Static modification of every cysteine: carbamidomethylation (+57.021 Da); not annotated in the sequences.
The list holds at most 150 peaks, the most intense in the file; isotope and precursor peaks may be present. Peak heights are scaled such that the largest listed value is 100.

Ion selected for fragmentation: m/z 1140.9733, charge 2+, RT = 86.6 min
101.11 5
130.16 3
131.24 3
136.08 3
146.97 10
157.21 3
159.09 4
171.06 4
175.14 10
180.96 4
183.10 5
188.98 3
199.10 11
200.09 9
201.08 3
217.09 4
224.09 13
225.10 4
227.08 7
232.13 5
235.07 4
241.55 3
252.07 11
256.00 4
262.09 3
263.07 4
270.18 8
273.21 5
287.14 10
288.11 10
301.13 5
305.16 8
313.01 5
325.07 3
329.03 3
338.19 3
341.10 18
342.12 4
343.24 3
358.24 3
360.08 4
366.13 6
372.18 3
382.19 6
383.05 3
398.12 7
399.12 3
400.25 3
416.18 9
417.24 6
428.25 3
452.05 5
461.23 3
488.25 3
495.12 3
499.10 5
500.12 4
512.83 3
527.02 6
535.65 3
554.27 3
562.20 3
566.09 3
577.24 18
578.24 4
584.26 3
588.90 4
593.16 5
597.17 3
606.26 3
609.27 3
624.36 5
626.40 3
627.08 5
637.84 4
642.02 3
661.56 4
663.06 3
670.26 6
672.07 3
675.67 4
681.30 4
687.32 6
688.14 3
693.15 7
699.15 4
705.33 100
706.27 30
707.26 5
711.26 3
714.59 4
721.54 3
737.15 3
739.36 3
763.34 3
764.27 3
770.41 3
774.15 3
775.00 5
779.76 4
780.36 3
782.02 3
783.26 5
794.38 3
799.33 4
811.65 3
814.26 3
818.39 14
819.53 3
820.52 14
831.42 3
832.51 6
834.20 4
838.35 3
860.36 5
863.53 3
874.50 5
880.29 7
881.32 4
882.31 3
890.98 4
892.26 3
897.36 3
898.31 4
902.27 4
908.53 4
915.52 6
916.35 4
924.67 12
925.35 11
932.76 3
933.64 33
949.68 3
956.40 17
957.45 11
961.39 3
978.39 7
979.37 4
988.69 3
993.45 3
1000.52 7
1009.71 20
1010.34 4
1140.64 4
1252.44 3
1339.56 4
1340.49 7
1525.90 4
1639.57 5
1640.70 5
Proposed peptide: ESAQPENWSCNCIQCELR
Conf.: near certain
Theoretical neutral mass: 2279.9358 Da | Share of listed intensity explained: 40% | Bonds covered: 11 of 17 | Source protein: G-protein coupled receptor-associated sorting protein 1 (Gprasp1, Q5U4C1) | Location: 1083-1100 | Taxon: Mus musculus | Observed mass: 2279.932 Da
Fragment ions:
imm(W) 159.09
y1 175.14
b2-18 199.10
b2 217.09
y2-18 or b3-18 270.18
b3 or y2 288.11
b4-18 398.12
y3-17 400.25
b4 416.18
y3 417.24
b5-18 495.12
y4 577.24
y4+i 578.24
y5-18 687.32
y5-18+i 688.14
y5 705.33
y5+i 706.27
b7-17 739.36
y6 818.39
y6+i 819.53
y12(2+) 820.52
y14-18(2+) 924.67
b8-17 925.35
y14(2+) 933.64
y7-17 961.39
y7 978.39
y7+i 979.37
y9 1252.44
y10 1339.56
y12 1639.57
y12+i 1640.70

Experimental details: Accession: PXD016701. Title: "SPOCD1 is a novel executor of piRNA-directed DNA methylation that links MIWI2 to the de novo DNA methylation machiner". This one is from Mus musculus. The study asks how the piRNA-guided protein MIWI2 directs de novo DNA methylation of young transposable elements in male foetal germ cells. Anti-HA affinity purifications from foetal testes of mice carrying HA-tagged SPOCD1 were compared with the same purification from wild-type testes to find SPOCD1-associated proteins, with lysates treated with benzonase. Experimental condition: material: foetal testis; time: embryonic day 16.5; genotype: Spocd1 HA-tagged (Spocd1HA/+); treatment: benzonase; extract: anti-HA immunoprecipitation. Enzymatic digestion was performed using trypsin. The mass spectrometer used was Orbitrap Fusion Lumos, with HCD as the fragmentation method. Expect fragment mass errors of up to 0.5 m/z.